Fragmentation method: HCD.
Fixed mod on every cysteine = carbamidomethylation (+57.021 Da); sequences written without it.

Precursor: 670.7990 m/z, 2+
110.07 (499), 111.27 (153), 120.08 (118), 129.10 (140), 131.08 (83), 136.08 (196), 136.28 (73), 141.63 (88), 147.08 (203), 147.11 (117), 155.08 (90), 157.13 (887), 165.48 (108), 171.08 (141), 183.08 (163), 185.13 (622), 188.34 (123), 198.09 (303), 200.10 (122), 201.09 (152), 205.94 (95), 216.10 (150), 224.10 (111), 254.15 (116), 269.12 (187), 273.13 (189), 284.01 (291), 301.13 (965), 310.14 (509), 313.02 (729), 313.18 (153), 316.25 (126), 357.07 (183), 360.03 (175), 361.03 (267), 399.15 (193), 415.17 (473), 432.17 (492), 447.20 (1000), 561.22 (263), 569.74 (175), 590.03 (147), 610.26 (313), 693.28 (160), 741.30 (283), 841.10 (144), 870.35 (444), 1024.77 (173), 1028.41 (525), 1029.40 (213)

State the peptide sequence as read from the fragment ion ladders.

Charge 2+ and m/z 670.7990 put the neutral mass of the precursor at 1339.583 Da.

From the C-terminus, the y series, with water plus one proton (19.018) as its origin:
y1 147.08: +128.06 = Q
y2 310.14: +163.06 = Y
y3 447.20: +137.06 = H
y4 610.26: +163.06 = Y
y5 741.30: +131.04 = M
y6 870.35: +129.05 = E
y8 1028.41: +158.06 = a gap (could be A + S, or G + T, in either order)
Intact peptide (MH+) less the final y ion: 312.18 = residues left unassigned

b series (read from the N-terminus; start 1.007, a proton):
b2 185.13: +184.12 = a gap (could be A + L/I, in either order)
b3 313.18: +128.05 = Q

Together the steps give <184.12>Q<158.06>EMYHYQ, with each open stretch written as its mass.

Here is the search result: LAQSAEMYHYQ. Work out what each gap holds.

184.12: LA, 184.121 by calculation
158.06: SA, 158.069 by calculation
Total: 1339.587 Da calculated, 1339.583 Da from the precursor.

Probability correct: 0.99
Interpreted peaks: Imm-H 110.07, Imm-Y 136.08, y1 147.08, a2 157.13, int(AE-18) 183.08, b2 185.13, int(QS-18) 198.09, int(AQ) 200.10, int(AE) 201.09, int(QS) 216.10, int(YH-28) 273.13, int(YH) 301.13, y2 310.14, b3 313.18, int(MYH) 432.17, y3 447.20, y9-18^2+ 569.74, y4 610.26, y5 741.30, y6 870.35, y8 1028.41